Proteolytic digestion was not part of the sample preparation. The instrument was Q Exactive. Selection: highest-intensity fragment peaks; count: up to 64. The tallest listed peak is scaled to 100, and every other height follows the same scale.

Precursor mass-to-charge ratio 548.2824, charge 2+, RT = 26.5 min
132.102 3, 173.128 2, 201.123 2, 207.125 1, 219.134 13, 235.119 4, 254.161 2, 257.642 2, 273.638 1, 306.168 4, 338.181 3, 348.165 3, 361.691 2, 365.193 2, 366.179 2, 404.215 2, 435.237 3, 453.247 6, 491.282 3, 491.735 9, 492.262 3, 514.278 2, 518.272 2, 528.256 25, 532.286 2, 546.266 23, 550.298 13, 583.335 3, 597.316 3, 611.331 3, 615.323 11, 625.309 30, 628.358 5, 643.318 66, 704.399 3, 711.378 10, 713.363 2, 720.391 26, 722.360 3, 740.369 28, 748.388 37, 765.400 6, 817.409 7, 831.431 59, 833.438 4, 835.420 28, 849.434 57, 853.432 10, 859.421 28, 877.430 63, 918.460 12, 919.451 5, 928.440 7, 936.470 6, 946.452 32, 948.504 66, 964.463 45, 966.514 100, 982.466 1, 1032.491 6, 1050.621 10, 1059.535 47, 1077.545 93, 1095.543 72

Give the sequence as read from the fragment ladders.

The precursor at m/z 548.2824, charge 2+, has a neutral mass of 1094.550 Da.

For the y series, read from the C-terminus and start from water plus a proton (19.018):
y1 132.102: +113.084 = L/I
y2 219.134: +87.032 = S
y4 453.247: +234.113 = a gap consistent with A + Y, or F + S, or H + P
y5 550.298: +97.051 = P
y6 713.363: +163.065 = Y
y8 966.514: +253.151 = a gap consistent with P + R
Mass difference, last y ion to MH+: 129.04 = E

The b series goes from the N-terminus, and its starting value is a proton (1.007):
b ion 546.266: +545.259 = a gap (residues unknown)
b ion 643.318: +97.052 = P
b ion 740.369: +97.051 = P
b ion 877.430: +137.061 = H
b ion 964.463: +87.033 = S
Step from the last b ion to MH+ less water: 113.08 = L/I

These steps get as far as E(253.151 Da)YPPHSL, leaving the gaps open. L is written for L/I.

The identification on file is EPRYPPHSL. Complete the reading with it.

253.151 = PR (calculated 253.154)
The whole peptide comes to 1094.551 Da, against 1094.550 measured.

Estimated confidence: 0.99
Fragment assignments: 132.102 is y1, 219.134 is y2, 453.247 is y4, 550.298 is y5, 713.363 is y6, 435.237 is y7++, 966.514 is y8, 546.266 is b4, 273.638 is b4++, 643.318 is b5, 740.369 is b6, 877.430 is b7, 964.463 is b8, 201.123 is y2-H2O, 338.181 is y3-H2O, 532.286 is y5-H2O, 948.504 is y8-H2O, 365.193 is b3-H2O, 366.179 is b3-NH3, 528.256 is b4-H2O, 625.309 is b5-H2O, 722.360 is b6-H2O, 859.421 is b7-H2O, 946.452 is b8-H2O, 518.272 is a4, 615.323 is a5, 849.434 is a7, 936.470 is a8, 207.125 is int PH-CO, 235.119 is int PH, 254.161 is int PR, 514.278 is int PRYP, 611.331 is int PRYPP, 748.388 is int PRYPPH